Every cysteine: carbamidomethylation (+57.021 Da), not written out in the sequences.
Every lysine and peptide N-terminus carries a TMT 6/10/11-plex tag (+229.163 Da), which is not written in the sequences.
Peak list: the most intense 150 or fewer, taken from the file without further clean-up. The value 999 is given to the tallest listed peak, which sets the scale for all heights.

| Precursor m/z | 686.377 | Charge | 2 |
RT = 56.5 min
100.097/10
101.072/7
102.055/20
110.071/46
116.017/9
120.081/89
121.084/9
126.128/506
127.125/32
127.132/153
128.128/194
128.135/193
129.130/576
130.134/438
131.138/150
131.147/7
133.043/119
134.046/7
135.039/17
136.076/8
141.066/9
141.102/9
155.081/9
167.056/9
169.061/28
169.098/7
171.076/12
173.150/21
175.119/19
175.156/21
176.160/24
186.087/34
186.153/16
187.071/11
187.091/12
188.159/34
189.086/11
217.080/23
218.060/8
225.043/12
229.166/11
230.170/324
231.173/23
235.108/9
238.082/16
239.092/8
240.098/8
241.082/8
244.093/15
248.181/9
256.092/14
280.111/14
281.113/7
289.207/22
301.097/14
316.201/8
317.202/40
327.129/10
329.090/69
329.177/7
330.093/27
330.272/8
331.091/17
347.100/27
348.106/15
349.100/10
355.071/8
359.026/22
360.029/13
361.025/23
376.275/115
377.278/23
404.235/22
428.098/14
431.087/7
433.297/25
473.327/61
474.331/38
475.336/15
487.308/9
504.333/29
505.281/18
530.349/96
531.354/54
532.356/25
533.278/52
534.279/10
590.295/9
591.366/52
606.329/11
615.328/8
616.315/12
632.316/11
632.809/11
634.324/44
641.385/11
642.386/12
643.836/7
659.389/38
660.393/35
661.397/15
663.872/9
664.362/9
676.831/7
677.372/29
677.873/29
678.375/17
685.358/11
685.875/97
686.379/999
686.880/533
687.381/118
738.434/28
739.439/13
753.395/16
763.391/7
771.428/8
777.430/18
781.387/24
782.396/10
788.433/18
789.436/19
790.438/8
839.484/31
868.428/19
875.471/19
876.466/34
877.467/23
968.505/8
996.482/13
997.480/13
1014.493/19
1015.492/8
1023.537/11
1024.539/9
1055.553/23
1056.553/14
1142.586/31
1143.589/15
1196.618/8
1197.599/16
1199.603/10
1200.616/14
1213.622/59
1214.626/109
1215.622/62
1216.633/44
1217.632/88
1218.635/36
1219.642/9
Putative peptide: SSETFSQK (0.99)
Elemental formula: C54[13C]8H100N12[15N]2O20 | Intensity explained: 69% | Bonds covered: 7 of 7 | Precursor neutral mass: 1370.739 Da | Order not shown by the fragments: none
Matched peaks: parent^2 at 686.38, reporter at 129.13, parent^2+i at 686.88, reporter at 126.13, reporter at 130.13, whole tag at 230.17, reporter at 128.13, reporter at 128.14, reporter at 127.13, reporter at 131.14, parent^2+2i at 687.38, y(1) at 376.28, imm F at 120.08, b(3) at 533.28, y(3) at 591.37, b(4) at 634.32, b(1) at 317.20, reporter at 127.13, y(5) at 839.48, y(2) at 504.33, parent-H2O^2+i at 677.87, parent-H2O^2 at 677.37, y(4) at 738.43, b(5) at 781.39, y(1)+i at 377.28, y(7) at 1055.55, whole tag+i at 231.17, b(2) at 404.24, a(1) at 289.21, imm E at 102.06, b(6) at 868.43, a(3) at 505.28, parent-H2O^2+2i at 678.38, a(5) at 753.40, y(7)+i at 1056.55, b(7)+i at 997.48, b(7) at 996.48, y(4)+i at 739.44, b(4)-H2O at 616.32, a(4) at 606.33, b(3)+i at 534.28, b(5)+i at 782.40, imm F+i at 121.08, y(2)-NH3 at 487.31, imm Q at 101.07, reporter at 131.15

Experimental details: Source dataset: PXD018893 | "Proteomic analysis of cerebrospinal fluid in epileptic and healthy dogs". Organism(s): Canis lupus familiaris. Experimental condition: material: cerebrospinal fluid. The digest was prepared with trypsin. The measurements were made on Q Exactive Plus.